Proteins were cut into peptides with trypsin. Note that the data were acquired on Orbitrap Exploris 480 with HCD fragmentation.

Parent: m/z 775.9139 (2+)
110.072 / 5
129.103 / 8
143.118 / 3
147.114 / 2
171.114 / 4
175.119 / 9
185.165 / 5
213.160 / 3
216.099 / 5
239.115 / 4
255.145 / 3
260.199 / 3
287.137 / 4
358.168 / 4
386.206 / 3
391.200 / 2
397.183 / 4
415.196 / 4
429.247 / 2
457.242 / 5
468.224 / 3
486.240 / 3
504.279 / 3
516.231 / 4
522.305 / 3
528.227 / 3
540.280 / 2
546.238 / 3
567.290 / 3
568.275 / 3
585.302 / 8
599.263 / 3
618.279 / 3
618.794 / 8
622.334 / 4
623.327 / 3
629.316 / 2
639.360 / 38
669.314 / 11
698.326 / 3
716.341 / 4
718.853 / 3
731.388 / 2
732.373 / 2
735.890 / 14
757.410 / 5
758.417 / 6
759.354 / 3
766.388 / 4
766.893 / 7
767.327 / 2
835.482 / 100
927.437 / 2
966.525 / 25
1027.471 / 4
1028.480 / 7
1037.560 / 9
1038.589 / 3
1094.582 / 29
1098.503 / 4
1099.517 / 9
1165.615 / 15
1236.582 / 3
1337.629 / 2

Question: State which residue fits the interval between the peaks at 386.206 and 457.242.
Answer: The two peaks differ by 71.036; this matches alanine (A), residue mass 71.037.

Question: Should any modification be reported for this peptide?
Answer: No modification to report.

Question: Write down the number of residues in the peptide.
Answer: Length: 17 residues.

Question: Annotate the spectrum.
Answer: 175.119 y1 +R, 639.360 y7, 835.482 y9 +PV, 966.525 y10 +M, 1037.560 y11 +A, 1094.582 y12 +G, 1165.615 y13 +A, 171.114 b2 +AV, 386.206 b4 +SQ, 457.242 b5 +A, 585.302 b7 +GA, 716.341 b8 +M, 622.334 y7-NH3, 731.388 y16-H2O^2+, 567.290 b7-H2O, 568.275 b7-NH3, 698.326 b8-H2O, 143.118 a2, 429.247 a5, 216.099 internal SQ, 287.137 internal SQA

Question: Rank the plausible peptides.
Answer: AVSQAGAMPVPPAGAAR (confidence 0.99)

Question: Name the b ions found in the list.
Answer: b2, b4, b5, b7 and b8.

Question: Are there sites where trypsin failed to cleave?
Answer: There are none.

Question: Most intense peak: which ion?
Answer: The peak at m/z 835.482 comes from y9, that is, the last 9 residues (PVPPAGAAR), charge 1+.

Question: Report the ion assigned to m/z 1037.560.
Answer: m/z: 1037.560 | Ion: y11 | Description: the last 11 residues (AMPVPPAGAAR), charge 1+